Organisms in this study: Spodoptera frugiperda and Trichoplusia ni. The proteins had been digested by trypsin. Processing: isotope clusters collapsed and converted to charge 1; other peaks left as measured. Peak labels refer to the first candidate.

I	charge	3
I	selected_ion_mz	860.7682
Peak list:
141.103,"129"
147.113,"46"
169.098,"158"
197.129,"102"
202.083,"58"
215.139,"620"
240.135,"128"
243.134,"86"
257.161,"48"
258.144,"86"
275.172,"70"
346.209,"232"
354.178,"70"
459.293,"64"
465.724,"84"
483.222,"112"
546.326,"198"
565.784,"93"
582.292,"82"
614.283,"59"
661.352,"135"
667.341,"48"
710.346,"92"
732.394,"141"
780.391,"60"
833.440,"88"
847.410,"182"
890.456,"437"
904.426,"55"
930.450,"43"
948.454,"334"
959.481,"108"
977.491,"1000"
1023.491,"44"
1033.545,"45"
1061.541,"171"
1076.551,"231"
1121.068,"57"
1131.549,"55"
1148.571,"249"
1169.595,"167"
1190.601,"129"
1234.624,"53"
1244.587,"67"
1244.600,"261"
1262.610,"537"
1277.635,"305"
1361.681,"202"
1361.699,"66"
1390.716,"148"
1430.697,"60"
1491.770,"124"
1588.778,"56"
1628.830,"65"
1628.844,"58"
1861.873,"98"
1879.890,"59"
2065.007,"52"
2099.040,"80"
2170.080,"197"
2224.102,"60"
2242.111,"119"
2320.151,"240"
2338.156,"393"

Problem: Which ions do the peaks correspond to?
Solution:
141.103  internal PA-28
147.113  y1
169.098  internal PA
202.083  internal SN
215.139  a2
240.135  internal PAA
243.134  b2
257.161  y2-18
258.144  y2-17
275.172  y2
346.209  y3
354.178  internal PAAN
459.293  y4
483.222  internal PAANE
546.326  y5
582.292  internal PAANEV
661.352  y6
732.394  y7
833.440  y8
890.456  y9
959.481  y10-18
977.491  y10
1076.551  y11
1121.068  y22^2
1169.595  y23^2
1277.635  y13
1390.716  b13
1491.770  y15
1628.830  y16
2099.040  y20
2170.080  y21
2224.102  y22-17
2320.151  y23-18
2338.156  y23

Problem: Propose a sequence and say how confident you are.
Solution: EIPAANEVQHTLSNVSGTADSIAQK
Probability: 99%
Close rivals: nothing close

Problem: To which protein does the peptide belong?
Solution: AP complex subunit beta (LOC113493578, A0A7E5VGL3, Trichoplusia ni), residues 817 to 841.

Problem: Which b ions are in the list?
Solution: b2 and b13.

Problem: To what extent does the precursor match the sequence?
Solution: Against the calculated m/z of 860.7682, the error is 0.0 ppm.